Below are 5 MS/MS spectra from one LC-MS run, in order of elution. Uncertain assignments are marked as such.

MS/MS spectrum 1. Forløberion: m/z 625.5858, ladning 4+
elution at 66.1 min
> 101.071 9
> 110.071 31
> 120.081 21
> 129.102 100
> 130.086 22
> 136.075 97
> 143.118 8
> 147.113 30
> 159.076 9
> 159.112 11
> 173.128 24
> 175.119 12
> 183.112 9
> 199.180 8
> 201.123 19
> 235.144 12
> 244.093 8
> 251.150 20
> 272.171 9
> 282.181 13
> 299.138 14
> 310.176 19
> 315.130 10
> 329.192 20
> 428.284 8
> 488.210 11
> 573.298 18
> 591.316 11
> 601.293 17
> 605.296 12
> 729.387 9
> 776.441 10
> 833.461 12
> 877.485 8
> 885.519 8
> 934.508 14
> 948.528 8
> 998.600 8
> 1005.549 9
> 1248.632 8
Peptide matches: {"RDESLKVDEHLAKQDAQILYK": 0.90}
Assignments: 101.071 [imm Q], 110.071 [imm H], 129.102 [y1-H2O], 130.086 [y1-NH3], 136.075 [imm Y], 147.113 [y1], 310.176 [y2], 315.130 [internal-QDA], 428.284 [internal-SLKV], 488.210 [b4], 573.298 [a5], 601.293 [b5], 605.296 [b10(2+)], 729.387 [b6]

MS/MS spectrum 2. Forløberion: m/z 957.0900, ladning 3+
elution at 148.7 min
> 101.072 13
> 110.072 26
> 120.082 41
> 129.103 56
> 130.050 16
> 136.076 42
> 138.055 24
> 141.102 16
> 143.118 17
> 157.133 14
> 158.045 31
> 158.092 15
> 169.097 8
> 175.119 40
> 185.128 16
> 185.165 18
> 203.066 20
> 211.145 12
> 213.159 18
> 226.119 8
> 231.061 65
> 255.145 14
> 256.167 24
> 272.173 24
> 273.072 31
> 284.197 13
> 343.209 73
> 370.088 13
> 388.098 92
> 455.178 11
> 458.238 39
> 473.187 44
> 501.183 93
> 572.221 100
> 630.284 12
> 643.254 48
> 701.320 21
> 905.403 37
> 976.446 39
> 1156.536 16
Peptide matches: {"MDDDIAALVVDN(deam)GSGMC(cam)KAGFAGDDAPR": 0.55, "MDDDIAALVVDNGSGMC(cam)KAGFAGDDAPR isolated at M+1": 0.35}
Either deamidation, or the instrument picked a heavier isotope.
Assignments for the first candidate: 120.082 [imm F], 158.092 [y1-NH3], 175.119 [y1], 255.145 [y2-NH3], 256.167 [internal-IAA], 272.173 [y2], 284.197 [internal-ALV], 343.209 [y3], 458.238 [y4], 630.284 [y6], 701.320 [y7], 905.403 [y9], 976.446 [y10]

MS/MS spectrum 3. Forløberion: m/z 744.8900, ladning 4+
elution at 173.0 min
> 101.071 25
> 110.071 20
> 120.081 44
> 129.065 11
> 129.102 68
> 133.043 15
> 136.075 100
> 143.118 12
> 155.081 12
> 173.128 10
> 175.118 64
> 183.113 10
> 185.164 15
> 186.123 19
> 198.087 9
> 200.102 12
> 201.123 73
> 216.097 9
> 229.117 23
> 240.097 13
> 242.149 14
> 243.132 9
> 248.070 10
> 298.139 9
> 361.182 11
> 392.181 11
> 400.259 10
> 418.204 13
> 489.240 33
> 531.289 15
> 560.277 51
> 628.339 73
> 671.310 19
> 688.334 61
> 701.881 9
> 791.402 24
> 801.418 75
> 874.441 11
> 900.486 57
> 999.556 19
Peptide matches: {"ATKVGKDELFALEQSC(cam)AQVVLQAANER isolated at M+1": 0.90}
Assignments: 101.071 [imm Q], 120.081 [imm F], 133.043 [imm C(cam)], 155.081 [b2-H2O], 175.118 [y1], 186.123 [internal-GK], 198.087 [internal-QS-H2O], 200.102 [internal-AQ], 216.097 [internal-QS], 242.149 [internal-LQ], 243.132 [internal-EL], 248.070 [internal-SC(cam)], 400.259 [b4], 418.204 [y3], 489.240 [y4], 560.277 [y5], 671.310 [y6-NH3], 688.334 [y6], 701.881 [b13(2+)], 801.418 [y7], 900.486 [y8], 999.556 [y9]

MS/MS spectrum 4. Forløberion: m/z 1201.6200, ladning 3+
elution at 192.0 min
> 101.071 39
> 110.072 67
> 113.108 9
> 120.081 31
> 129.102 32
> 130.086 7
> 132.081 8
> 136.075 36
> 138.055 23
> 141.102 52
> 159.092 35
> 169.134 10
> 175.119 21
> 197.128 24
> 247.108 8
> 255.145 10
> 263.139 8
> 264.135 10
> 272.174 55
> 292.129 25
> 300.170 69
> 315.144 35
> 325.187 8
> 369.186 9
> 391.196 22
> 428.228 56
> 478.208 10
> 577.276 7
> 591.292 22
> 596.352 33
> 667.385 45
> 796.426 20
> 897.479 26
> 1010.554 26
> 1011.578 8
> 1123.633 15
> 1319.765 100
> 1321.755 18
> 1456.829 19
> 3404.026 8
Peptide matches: {"IWQYVYSKDQLQTFSEEHPVLLTEAPLNPR isolated at M+1": 0.90}
Assignments: 101.071 [imm Q], 110.072 [imm H], 120.081 [imm F], 136.075 [imm Y], 159.092 [imm W], 169.134 [internal-PV-CO], 175.119 [y1], 197.128 [internal-PV], 255.145 [y2-NH3], 263.139 [internal-YV], 264.135 [internal-QY-CO], 272.174 [y2], 292.129 [internal-QY], 300.170 [b2], 315.144 [internal-WQ], 325.187 [internal-PLN], 369.186 [y3-NH3], 391.196 [internal-QYV], 428.228 [b3], 478.208 [internal-WQY], 577.276 [internal-WQYV], 591.292 [b4], 596.352 [y5], 667.385 [y6], 796.426 [y7], 897.479 [y8], 1010.554 [y9], 1123.633 [y10], 1319.765 [y12], 1456.829 [y13]

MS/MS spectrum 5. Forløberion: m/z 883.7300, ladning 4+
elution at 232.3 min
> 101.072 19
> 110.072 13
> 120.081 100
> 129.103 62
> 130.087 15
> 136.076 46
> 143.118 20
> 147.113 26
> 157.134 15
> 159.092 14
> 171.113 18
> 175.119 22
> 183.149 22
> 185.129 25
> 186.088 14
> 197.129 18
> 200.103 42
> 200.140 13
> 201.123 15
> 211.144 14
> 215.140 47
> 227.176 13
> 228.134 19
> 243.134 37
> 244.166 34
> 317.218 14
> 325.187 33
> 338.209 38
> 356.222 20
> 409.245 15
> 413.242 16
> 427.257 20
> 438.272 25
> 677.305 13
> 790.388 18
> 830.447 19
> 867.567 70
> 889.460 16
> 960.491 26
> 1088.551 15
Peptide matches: {"ELLAVPDN(deam)YKVIFLQGGGC(cam)GQFSAVPLNLIGLK": 0.20, "ELLAVPDNYKVIFLQGGGC(cam)GQ(deam)FSAVPLNLIGLK": 0.15, "ELLAVPDNYKVIFLQ(deam)GGGC(cam)GQFSAVPLNLIGLK": 0.10, "ELLAVPDNYKVIFLQGGGC(cam)GQFSAVPLNLIGLK isolated at M+1": 0.10, "something else": 0.45}
Assignments for the first candidate: 101.072 [imm Q], 120.081 [imm F], 129.103 [y1-H2O], 130.087 [y1-NH3], 136.076 [imm Y], 143.118 [internal-AV-CO], 147.113 [y1], 157.134 [internal-LA-CO], 171.113 [internal-AV], 183.149 [internal-PL-CO], 185.129 [internal-LA], 186.088 [internal-QG], 197.129 [internal-VP], 200.140 [internal-LN-CO], 211.144 [internal-PL], 215.140 [a2], 227.176 [internal-LL], 228.134 [internal-LN], 243.134 [b2], 317.218 [y3], 325.187 [internal-PLN], 338.209 [b3-H2O], 356.222 [b3], 409.245 [b4-H2O], 427.257 [b4], 438.272 [internal-PLNL], 867.567 [y8]

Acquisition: The sample analysed here came from Homo sapiens. Proteome profiling of primary human endothelial cells (HUVEC) and fibroblasts stimulated with interleukin 1-beta, fractionated into secreted, cytoplasmic and nuclear proteins, to define cell type-specific inflammatory signatures. This dataset holds the cytoplasmic fraction of untreated control endothelial cells only. Recorded for this sample: strain: HUVEC (primary human umbilical vein endothelial cells); material: endothelial cells; extract: cytoplasmic protein fraction; treatment: untreated control; method: Q Exactive, data-dependent acquisition, label-free. The protease here was trypsin. Fragmentation used: HCD.